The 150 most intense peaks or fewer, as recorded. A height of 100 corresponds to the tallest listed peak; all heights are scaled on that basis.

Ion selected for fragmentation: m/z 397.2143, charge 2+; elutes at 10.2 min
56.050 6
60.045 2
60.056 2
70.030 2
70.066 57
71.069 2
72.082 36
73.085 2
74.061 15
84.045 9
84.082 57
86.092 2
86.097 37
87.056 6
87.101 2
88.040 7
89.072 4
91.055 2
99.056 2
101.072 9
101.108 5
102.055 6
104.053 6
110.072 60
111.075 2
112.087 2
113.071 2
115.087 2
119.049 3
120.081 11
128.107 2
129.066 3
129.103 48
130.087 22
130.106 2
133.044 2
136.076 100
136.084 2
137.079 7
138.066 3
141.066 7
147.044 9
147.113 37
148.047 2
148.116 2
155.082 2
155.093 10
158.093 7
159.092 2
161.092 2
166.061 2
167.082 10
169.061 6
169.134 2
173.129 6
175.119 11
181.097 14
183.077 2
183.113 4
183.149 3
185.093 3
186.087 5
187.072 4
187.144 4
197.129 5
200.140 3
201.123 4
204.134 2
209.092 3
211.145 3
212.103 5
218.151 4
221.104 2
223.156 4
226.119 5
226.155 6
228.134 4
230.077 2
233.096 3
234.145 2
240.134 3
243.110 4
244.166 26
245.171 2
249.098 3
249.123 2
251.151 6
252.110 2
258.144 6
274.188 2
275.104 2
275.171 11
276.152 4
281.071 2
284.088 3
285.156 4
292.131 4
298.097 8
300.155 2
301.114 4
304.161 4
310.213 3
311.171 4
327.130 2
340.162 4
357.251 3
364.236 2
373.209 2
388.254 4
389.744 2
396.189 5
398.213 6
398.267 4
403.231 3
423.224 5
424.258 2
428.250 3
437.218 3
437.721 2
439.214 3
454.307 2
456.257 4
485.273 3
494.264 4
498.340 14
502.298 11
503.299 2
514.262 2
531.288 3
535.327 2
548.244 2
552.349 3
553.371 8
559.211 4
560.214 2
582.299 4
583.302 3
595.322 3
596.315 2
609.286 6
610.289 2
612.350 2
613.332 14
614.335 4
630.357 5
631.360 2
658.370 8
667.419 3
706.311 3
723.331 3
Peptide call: YQNLGAK (prob. 99%)
Chemical formula: C35H56N10O11 | Calculated monoisotopic mass: 792.4130 Da | Error: +1.3 ppm | Share of listed intensity explained: 40% | Bonds covered: 6 of 6 | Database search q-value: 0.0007 | Precursor neutral mass: 792.414 Da
Explained peaks: Y immonium at 136.076; K-NH3 immonium at 84.082; y1-H2O at 129.103; L/I immonium at 86.097; y1 at 147.113; y1-NH3 at 130.087; y6-NH3 at 613.332; y3 at 275.171; y5 at 502.298; Q-NH3 immonium at 84.045; Q immonium at 101.072; Y immonium+i at 137.079; y3-NH3 at 258.144; N immonium at 87.056; y6 at 630.357; K immonium at 101.108; y4 at 388.254; b2 at 292.131; y2 at 218.151; y6-NH3+i at 614.335; internal NLG at 285.156; y2-NH3 at 201.123; y2-H2O at 200.140; y5-NH3 at 485.273; y1+i at 148.116; L/I immonium+i at 87.101; y5+i at 503.299; y6+i at 631.360; b2-NH3 at 275.104; y1-H2O+i at 130.106

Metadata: The runs appear to be proteomic (1 µg total) injections of what may be sand samples, possibly extracted with acetic acid. They fall into two groups (e1 and e2) with three runs each. Protease for the digest: trypsin. Which fragmentation method? HCD.